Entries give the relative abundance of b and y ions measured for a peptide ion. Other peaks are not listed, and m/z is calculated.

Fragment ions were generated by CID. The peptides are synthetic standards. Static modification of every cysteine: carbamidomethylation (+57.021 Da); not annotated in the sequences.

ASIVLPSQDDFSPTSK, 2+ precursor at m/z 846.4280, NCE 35
[272.160,10] [b3] | [371.229,70] [b4] | [432.245,40] [y4] | [484.313,120] [b5] | [519.277,30] [y5] | [604.775,90] [y11^2]
[661.317,130] [y12^2] | [666.346,20] [y6] | [710.851,40] [y13^2] | [767.393,30] [y14^2] | [781.373,10] [y7] | [796.456,10] [b8]
[896.400,30] [y8] | [1024.458,10] [y9] | [1111.490,40] [y10] | [1173.579,30] [b11] | [1208.543,1000] [y11] | [1260.611,60] [b12]
[1321.627,200] [y12] | [1420.695,20] [y13]

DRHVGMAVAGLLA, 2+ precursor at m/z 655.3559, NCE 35
[203.139,20] [y2] | [272.135,10] [b2] | [316.223,60] [y3] | [373.245,10] [y4] | [384.185,30] [b7^2] | [409.194,20] [b3]
[433.719,50] [b8^2] | [444.282,30] [y5] | [469.237,70] [b9^2] | [497.748,490] [b10^2] | [508.263,60] [b4] | [519.792,10] [y11^2]
[543.350,30] [y6] | [554.290,1000] [b11^2] | [565.284,30] [b5] | [597.842,330] [y12^2] | [610.832,870] [b12^2] | [614.387,40] [y7]
[696.325,50] [b6] | [745.428,10] [y8] | [767.362,80] [b7] | [802.449,20] [y9] | [866.430,140] [b8] | [937.467,70] [b9]
[994.489,70] [b10] | [1038.576,20] [y11] | [1107.573,100] [b11]

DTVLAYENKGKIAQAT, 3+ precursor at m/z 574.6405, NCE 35
[191.103,22] [y2] | [217.082,89] [b2] | [316.150,144] [b3] | [429.234,122] [b4] | [465.772,44] [y9^2] | [500.271,178] [b5]
[503.282,44] [y5] | [517.761,78] [b9^2] | [530.293,144] [y10^2] | [546.272,78] [b10^2] | [610.320,22] [b11^2] | [611.825,244] [y11^2]
[631.377,11] [y6] | [647.344,456] [y12^2] | [663.335,56] [b6] | [666.862,33] [b12^2] | [688.399,100] [y7] | [702.380,89] [b13^2]
[703.886,589] [y13^2] | [753.420,689] [y14^2] | [766.409,211] [b14^2] | [792.377,78] [b7] | [801.928,1000] [b15^2] | [803.944,33] [y15^2]

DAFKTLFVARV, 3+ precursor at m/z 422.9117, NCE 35
[173.116,10] [y3^2] | [187.071,290] [b2] | [222.650,250] [y4^2] | [274.187,50] [y2] | [296.184,410] [y5^2] | [334.140,30] [b3]
[338.687,80] [b6^2] | [345.224,1000] [y3] | [352.726,10] [y6^2] | [403.250,130] [y7^2] | [412.221,490] [b7^2] | [444.293,650] [y4]
[462.235,290] [b4] | [467.298,110] [y8^2] | [497.274,20] [b9^2] | [540.832,980] [y9^2] | [563.282,20] [b5] | [575.324,60] [b10^2]
[576.350,50] [y10^2] | [591.361,200] [y5] | [676.366,270] [b6] | [805.493,30] [y7] | [823.435,210] [b7]

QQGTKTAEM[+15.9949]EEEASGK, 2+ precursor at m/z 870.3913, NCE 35
[844.416,667] [b8] | [896.367,667] [y8] | [1096.446,333] [y10] | [1197.494,1000] [y11]

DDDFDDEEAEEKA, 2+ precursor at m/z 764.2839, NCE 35
[218.150,13] [y2] | [231.061,120] [b2] | [338.661,27] [y6^2] | [346.088,400] [b3] | [347.193,280] [y3] | [403.182,27] [y7^2]
[460.696,53] [y8^2] | [476.235,347] [y4] | [493.157,280] [b4] | [518.209,67] [y9^2] | [547.272,533] [y5] | [591.743,160] [y10^2]
[608.183,280] [b5] | [649.257,600] [y11^2] | [676.315,427] [y6] | [706.770,653] [y12^2] | [719.760,347] [b12^2] | [723.210,320] [b6]
[805.357,293] [y7] | [852.253,307] [b7] | [920.384,560] [y8] | [981.296,520] [b8] | [1035.411,1000] [y9] | [1052.333,493] [b9]
[1181.375,387] [b10] | [1182.480,507] [y10] | [1297.507,267] [y11] | [1310.418,693] [b11]

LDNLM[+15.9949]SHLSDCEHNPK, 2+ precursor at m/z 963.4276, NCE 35
[358.208,119] [y3] | [493.703,24] [y8^2] | [495.267,214] [y4] | [514.247,119] [b9^2] | [550.245,167] [y9^2] | [603.281,48] [b5]
[618.775,24] [y10^2] | [662.291,48] [y11^2] | [735.809,238] [y12^2] | [784.341,476] [y6] | [792.351,143] [y13^2] | [827.372,71] [b7]
[841.849,738] [b14^2] | [849.372,1000] [y14^2] | [890.375,71] [b15^2] | [899.368,333] [y7] | [940.456,214] [b8] | [986.400,262] [y8]
[1027.488,71] [b9] | [1099.484,190] [y9] | [1142.515,357] [b10] | [1236.543,95] [y10] | [1323.575,167] [y11] | [1431.588,143] [b12]
[1470.610,48] [y12] | [1568.647,48] [b13] | [1682.690,119] [b14]

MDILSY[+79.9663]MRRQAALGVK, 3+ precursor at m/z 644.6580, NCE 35
[244.166,20] [y5^2] | [247.075,140] [b2] | [303.203,30] [y3] | [343.713,10] [y7^2] | [360.159,200] [b3] | [416.287,30] [y4]
[421.764,20] [y8^2] | [473.243,60] [b4] | [487.324,60] [y5] | [499.815,30] [y9^2] | [545.727,40] [b8^2] | [558.361,50] [y6]
[560.275,40] [b5] | [565.335,100] [y10^2] | [623.777,160] [b9^2] | [686.850,240] [y11^2] | [687.807,30] [b10^2] | [723.325,20] [b11^2]
[730.366,930] [y12^2] | [758.844,50] [b12^2] | [786.908,1000] [y13^2] | [803.305,20] [b6] | [815.386,70] [b13^2] | [842.521,40] [y8]
[843.450,680] [y14^2] | [893.431,660] [b15^2] | [900.963,450] [y15^2]

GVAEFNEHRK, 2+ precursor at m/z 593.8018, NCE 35
[228.134,90] [b3] | [303.214,130] [y2] | [342.183,20] [y5^2] | [357.177,70] [b4] | [415.717,270] [y6^2] | [440.273,390] [y3]
[442.698,40] [b8^2] | [480.238,230] [y7^2] | [504.245,30] [b5] | [515.757,1000] [y8^2] | [520.749,410] [b9^2] | [565.291,60] [y9^2]
[569.315,160] [y4] | [683.358,370] [y5] | [747.331,60] [b7] | [830.427,540] [y6] | [884.390,180] [b8] | [959.469,150] [y7]
[1030.506,190] [y8] | [1040.491,90] [b9]

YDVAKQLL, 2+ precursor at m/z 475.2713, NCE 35
[245.186,100] [y2] | [251.173,220] [y4^2] | [279.098,730] [b2] | [336.226,70] [y6^2] | [353.182,20] [b6^2] | [373.245,50] [y3]
[378.166,320] [b3] | [409.724,400] [b7^2] | [449.203,150] [b4] | [501.340,260] [y4] | [572.377,780] [y5] | [577.298,50] [b5]
[671.445,1000] [y6] | [705.357,230] [b6] | [786.472,110] [y7] | [818.441,720] [b7]

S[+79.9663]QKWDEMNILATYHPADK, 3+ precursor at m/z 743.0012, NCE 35
[262.140,20] [y2] | [284.148,30] [y5^2] | [333.177,20] [y3] | [416.203,50] [y7^2] | [424.159,30] [b3] | [427.658,20] [b6^2]
[430.230,230] [y4] | [451.722,60] [y8^2] | [493.178,20] [b7^2] | [508.264,110] [y9^2] | [550.199,110] [b8^2] | [564.806,50] [y10^2]
[567.289,160] [y5] | [606.741,120] [b9^2] | [610.238,30] [b4] | [621.828,50] [y11^2] | [663.283,40] [b10^2] | [687.348,100] [y12^2]
[698.802,170] [b11^2] | [725.265,240] [b5] | [730.352,160] [y6] | [751.869,30] [y13^2] | [809.383,90] [y14^2] | [830.857,10] [b13^2]
[831.400,300] [y7] | [854.308,30] [b6] | [899.387,150] [b14^2] | [902.437,1000] [y8] | [947.913,10] [b15^2] | [966.470,100] [y16^2]
[983.432,70] [b16^2] | [985.349,30] [b7] | [1015.521,220] [y9] | [1030.499,30] [y17^2] | [1040.945,40] [b17^2] | [1099.391,100] [b8]
[1128.605,20] [y10] | [1212.475,60] [b9] | [1242.648,10] [y11]

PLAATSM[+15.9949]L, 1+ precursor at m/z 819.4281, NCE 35
[279.137,286] [y2] | [282.181,322] [b3] | [353.218,560] [b4] | [366.169,274] [y3] | [454.266,964] [b5] | [467.217,571] [y4]
[538.254,702] [y5] | [541.298,690] [b6] | [609.291,786] [y6] | [688.333,1000] [b7] | [722.375,107] [y7]

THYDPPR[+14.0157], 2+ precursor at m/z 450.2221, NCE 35
[189.135,60] [y1] | [239.114,450] [b2] | [286.187,50] [y2] | [383.240,1000] [y3] | [399.698,140] [y6^2] | [402.177,170] [b3]
[498.267,140] [y4] | [517.204,620] [b4] | [614.257,30] [b5] | [661.330,610] [y5] | [711.310,20] [b6]